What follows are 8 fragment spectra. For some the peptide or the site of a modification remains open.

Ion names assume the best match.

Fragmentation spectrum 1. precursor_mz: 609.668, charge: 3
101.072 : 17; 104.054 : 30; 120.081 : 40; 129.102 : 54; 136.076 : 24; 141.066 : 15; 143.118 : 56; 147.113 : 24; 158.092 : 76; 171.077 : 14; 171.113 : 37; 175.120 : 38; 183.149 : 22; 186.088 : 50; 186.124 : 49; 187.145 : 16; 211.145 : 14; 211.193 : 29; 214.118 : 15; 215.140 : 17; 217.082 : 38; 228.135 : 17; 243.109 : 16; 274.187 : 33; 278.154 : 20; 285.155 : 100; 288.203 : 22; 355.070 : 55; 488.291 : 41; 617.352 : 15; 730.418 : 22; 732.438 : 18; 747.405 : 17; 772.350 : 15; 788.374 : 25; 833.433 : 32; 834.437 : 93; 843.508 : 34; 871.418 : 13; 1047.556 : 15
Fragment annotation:
147.113	y_1 +K
278.154	y_2 +M
488.291	y_4 +PI
730.418	y_6 +LE
843.508	y_7 +L
186.088	b_2 +NA
285.155	b_3 +V
788.374	b_7
129.102	y_1-H2O
158.092	a_2
104.054	imm. M
Peptide: NAVSKC[+71.0371]NPVLLEPIMK (90%)

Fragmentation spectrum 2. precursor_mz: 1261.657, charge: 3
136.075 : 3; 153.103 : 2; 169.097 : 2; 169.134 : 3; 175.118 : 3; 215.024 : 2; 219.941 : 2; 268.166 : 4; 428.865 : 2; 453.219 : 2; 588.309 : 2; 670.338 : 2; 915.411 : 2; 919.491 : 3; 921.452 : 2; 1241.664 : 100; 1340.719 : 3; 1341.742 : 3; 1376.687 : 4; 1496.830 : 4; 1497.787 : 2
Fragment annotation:
175.118	y_1 +R
919.491	y_8
1241.664	y_11 +PPQ
1340.719	y_12 +V
1496.830	y_14 +GV
588.309	b_5
921.452	b_8 +FGE
1376.687	b_13
268.166	int. PVA
Peptide: LAFQQFGEDIAGVIVEPVAGNMGVVPPQEGFLQGLR (60%)

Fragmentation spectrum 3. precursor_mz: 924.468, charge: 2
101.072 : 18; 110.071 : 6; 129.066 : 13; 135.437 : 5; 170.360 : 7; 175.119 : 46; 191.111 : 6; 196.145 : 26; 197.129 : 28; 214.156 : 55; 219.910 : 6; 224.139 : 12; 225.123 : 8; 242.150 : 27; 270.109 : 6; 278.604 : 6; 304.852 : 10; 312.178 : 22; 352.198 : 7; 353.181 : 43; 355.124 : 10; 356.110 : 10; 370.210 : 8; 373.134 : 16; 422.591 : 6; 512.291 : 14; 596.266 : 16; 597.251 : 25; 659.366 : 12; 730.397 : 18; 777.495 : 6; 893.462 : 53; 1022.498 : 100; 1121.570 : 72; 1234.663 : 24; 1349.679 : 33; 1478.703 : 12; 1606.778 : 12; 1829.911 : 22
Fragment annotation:
175.119	y_1 +R
312.178	y_2 +H
512.291	y_4 +TV
659.366	y_5 +F
730.397	y_6 +A
893.462	y_7 +Y
1022.498	y_8 +E
1121.570	y_9 +V
1234.663	y_10 +L
1349.679	y_11 +D
1478.703	y_12 +E
1606.778	y_13 +Q
242.150	b_2 +QI
370.210	b_3 +Q
224.139	b_2-H2O
225.123	b_2-NH3
352.198	b_3-H2O
353.181	b_3-NH3
596.266	b_5-H2O
597.251	b_5-NH3
101.072	a_1
214.156	a_2
355.124	int. QED-H2O
373.134	int. QED
110.071	imm. H
Peptide: QIQEDLVEYAFTVHR (99%)
Share of listed intensity explained: 81%

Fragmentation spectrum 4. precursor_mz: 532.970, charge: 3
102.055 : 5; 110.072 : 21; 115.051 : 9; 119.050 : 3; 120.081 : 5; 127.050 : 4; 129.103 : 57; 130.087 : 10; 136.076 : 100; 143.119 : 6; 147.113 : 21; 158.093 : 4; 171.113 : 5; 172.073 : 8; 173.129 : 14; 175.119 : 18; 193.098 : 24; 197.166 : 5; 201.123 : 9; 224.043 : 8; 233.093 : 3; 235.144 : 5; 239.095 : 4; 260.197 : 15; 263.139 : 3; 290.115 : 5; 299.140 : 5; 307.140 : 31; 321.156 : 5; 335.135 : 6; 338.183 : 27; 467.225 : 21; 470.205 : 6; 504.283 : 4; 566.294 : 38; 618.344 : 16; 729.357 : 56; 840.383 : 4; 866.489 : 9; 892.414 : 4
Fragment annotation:
147.113	y_1 +K
260.197	y_2 +L
618.344	y_6
866.489	b_8
129.103	y_1-H2O
130.087	y_1-NH3
102.055	imm. E
110.072	imm. H
Peptide: KLGLSTEHIGTAELK (90%)
Share of listed intensity explained: 25%

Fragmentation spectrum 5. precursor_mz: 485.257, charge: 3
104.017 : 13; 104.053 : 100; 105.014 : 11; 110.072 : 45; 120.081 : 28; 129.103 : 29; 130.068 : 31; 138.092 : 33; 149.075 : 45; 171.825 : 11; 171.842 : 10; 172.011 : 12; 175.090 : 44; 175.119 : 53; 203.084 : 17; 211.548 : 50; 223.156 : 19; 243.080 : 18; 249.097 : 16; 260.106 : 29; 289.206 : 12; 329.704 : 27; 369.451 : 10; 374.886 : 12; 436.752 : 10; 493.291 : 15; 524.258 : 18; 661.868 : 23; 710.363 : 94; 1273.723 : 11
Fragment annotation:
175.119	y_1 +R
329.704	y_5++
436.752	y_7++ +VD
493.291	y_8++ +I
374.886	y_9+++ +H
661.868	y_11++ +AE
203.084	b_2 +MA
175.090	a_2
104.053	imm. M
110.072	imm. H
Peptide: MAEHIVDLVRDR (99%)
Share of listed intensity explained: 41%

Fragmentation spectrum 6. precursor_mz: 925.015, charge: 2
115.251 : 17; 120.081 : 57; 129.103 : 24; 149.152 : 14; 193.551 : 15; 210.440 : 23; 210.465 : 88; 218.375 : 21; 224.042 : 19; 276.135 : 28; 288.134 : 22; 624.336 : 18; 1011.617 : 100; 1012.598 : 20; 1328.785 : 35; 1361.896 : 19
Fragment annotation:
1011.617	y_9
1328.785	y_12 +FGI
129.103	y_1-H2O
288.134	b_3-H2O
276.135	int. FQ
624.336	int. PGQLEV
120.081	imm. F
Peptide: ASFQSFGIPGQLEVIKK (60%)

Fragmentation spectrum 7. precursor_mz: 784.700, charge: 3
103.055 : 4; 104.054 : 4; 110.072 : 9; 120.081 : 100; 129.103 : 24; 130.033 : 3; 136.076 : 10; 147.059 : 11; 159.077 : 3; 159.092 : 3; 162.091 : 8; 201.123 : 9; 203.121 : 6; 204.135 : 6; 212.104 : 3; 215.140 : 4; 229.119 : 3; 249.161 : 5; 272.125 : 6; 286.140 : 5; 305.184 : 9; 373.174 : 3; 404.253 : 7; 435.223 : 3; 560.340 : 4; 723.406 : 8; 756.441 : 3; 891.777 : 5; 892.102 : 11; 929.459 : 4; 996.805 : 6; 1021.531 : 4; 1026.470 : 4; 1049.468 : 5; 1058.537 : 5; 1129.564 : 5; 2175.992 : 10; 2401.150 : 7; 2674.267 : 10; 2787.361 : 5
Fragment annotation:
204.135	y_2 +GK
305.184	y_3 +T
404.253	y_4 +V
560.340	y_6 +GV
723.406	y_7 +Y
1058.537	y_10 +GFM
1129.564	y_11 +A
1049.468	b_10
129.103	y_1-H2O
159.077	int. SA
201.123	int. IS
229.119	int. DI
104.054	imm. M
120.081	imm. F
136.076	imm. Y
Peptide: KAC[+71.0371]AM[+15.9949]DISAAC[+71.0371]AGFMYGVVTGK (90%)

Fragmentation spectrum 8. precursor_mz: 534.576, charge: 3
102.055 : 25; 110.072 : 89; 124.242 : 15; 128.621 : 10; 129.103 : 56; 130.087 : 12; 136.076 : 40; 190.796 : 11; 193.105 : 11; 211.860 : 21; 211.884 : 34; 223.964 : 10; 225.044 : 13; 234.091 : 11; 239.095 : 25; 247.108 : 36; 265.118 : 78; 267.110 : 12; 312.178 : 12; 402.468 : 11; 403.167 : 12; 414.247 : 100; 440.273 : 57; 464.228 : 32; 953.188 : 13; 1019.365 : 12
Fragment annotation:
440.273	y_3 +HRK
129.103	y_1-H2O
130.087	y_1-NH3
102.055	a_1
265.118	a_2
110.072	imm. H
136.076	imm. Y
Peptide: EYEHSC[+71.0371]DNLHRK (60%)

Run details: The material is from Bacillus subtilis subsp. subtilis str. 168. The protease here was trypsin. The instrument used was Q Exactive.